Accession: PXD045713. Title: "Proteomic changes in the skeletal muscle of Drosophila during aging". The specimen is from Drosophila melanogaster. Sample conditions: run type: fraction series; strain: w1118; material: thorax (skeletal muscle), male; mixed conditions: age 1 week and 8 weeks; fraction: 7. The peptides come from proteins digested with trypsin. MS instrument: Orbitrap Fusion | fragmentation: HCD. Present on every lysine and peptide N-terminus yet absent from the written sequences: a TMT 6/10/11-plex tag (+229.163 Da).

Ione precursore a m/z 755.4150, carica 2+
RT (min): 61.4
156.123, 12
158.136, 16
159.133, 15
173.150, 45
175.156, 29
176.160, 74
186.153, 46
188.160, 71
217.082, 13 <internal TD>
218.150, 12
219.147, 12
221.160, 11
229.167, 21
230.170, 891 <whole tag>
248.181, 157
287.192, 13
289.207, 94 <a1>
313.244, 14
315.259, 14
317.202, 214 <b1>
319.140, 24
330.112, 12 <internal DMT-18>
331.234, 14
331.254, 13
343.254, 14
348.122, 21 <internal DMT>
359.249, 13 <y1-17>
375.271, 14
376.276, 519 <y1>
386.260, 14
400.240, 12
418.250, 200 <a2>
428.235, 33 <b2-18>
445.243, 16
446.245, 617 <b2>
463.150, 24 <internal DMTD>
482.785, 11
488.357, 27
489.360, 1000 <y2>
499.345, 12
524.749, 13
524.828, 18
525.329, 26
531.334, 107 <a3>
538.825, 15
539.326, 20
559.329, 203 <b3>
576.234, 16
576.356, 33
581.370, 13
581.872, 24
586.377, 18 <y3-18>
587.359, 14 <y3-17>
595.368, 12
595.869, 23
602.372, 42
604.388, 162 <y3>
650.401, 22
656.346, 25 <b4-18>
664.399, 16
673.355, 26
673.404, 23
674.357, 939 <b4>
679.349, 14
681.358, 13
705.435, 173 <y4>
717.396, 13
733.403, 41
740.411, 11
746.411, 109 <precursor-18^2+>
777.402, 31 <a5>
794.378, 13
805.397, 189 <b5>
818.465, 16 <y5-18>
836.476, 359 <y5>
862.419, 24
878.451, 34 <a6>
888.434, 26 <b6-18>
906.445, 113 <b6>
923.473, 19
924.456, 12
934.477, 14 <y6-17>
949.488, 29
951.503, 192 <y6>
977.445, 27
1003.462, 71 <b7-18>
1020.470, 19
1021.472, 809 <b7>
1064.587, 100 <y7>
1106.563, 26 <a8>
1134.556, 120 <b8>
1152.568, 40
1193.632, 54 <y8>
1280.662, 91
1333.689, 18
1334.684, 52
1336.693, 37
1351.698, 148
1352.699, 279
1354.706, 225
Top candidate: SEIDMTDIK
Confidence: 99%
Competing matches: n/a
Chemical formula: C59[13C]8H114N12[15N]2O22S | Monoisotopic mass: 1508.8162 Da | Precursor mass error: -0.5 ppm | Cleavages seen: 8 of 8 | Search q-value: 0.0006 | Order taken from the database: none